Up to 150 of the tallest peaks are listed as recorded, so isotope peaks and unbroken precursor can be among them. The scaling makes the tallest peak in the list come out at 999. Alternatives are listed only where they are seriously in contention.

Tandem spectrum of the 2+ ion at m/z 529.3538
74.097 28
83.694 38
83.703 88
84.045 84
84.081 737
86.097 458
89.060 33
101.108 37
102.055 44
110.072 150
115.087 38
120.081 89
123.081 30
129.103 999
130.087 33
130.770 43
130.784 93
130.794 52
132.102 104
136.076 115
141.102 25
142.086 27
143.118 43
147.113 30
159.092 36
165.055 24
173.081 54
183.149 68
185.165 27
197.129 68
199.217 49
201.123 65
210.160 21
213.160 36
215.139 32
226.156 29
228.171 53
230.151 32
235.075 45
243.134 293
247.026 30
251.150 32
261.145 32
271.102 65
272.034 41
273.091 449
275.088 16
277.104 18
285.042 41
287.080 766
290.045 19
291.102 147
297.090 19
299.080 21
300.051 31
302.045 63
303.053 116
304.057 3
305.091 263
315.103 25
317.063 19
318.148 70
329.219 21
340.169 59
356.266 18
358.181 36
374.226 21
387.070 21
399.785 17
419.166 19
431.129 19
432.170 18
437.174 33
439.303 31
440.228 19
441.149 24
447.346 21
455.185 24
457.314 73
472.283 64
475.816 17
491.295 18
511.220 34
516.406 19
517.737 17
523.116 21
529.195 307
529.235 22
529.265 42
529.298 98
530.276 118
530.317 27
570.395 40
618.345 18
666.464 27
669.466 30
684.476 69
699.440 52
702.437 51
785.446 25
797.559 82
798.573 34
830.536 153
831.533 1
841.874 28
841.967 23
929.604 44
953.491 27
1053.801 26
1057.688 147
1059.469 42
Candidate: KVKTKVIEL, probability 99%
Mods: none; Precursor error: +2.2 ppm; Cleavages seen: 7 of 8; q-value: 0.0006; Species: Homo sapiens; Observed mass: 1056.693 Da
Fragment assignments: 84.081 immonium K-NH3; 86.097 immonium L/I; 243.134 y2-H2O; 830.536 y7; 132.102 y1; 84.045 immonium E-H2O; 797.559 b7; 457.314 b4; 684.476 b6; 228.171 b2; 702.437 y6; 929.604 y8; 102.055 immonium E; 101.108 a1; 261.145 y2; 439.303 b4-H2O; 666.464 b6-H2O; 210.160 b2-H2O; 374.226 y3; 356.266 b3; 831.533 y7 iso1

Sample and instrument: Biological source: Homo sapiens. Sample details: material: leukemic blasts; clinical group: acute myeloid leukemia; extract: MHC class I peptides. Take into account that no protease digestion was applied to these peptides. Measurements were performed with Q Exactive HF as the instrument.